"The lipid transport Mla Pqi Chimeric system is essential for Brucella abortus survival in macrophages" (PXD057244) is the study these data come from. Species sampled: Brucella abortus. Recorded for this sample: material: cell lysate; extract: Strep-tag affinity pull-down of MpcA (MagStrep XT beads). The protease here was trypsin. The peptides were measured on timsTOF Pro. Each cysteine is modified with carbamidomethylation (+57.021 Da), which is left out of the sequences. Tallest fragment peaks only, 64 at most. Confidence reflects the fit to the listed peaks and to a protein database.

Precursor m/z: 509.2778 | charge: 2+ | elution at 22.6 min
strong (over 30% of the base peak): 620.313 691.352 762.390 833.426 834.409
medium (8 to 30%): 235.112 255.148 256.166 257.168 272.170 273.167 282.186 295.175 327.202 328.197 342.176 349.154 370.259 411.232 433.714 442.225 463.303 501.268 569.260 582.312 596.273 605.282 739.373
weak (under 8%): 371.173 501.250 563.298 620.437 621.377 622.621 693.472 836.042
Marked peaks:
272.170: y2
563.298: y5
620.313: y6
691.352: y7
762.390: y8
833.426: y9
256.166: b3
327.202: b4
255.148: y2-NH3
342.176: y3-NH3
349.154: internal GGFS
Sequence: AIAAAGGFSPR [99%]
Theoretical neutral mass: 1016.5403 Da; Precursor error: +0.7 ppm; Share of listed intensity explained: 54%; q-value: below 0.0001; Protein's organism: Brucella abortus; Measured neutral mass: 1016.541 Da; Order not shown by the fragments: A1-I2, G7-S9, P10-R11